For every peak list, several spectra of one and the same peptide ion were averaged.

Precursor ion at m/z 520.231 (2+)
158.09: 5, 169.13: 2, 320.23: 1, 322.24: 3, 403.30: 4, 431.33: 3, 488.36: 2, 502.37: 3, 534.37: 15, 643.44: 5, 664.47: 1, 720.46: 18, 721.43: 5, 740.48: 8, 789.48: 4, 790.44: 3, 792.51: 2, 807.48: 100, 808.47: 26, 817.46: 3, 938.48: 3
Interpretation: TMSGEMEVR
Posterior probability: 99%
Monoisotopic mass: 1038.4474 Da | Intensity explained: 85%
Ion assignments: 158.09: y1-NH3 | 320.23: b3 | 403.30: y3 | 488.36: b5-H2O | 534.37: y4 | 720.46: y6 | 721.43: y6 13C | 789.48: y7-H2O | 807.48: y7 | 808.47: y7 13C | 938.48: y8

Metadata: Organism(s): Zea mays. Fragmentation was done with HCD. Fragment tolerance: 0.5 m/z.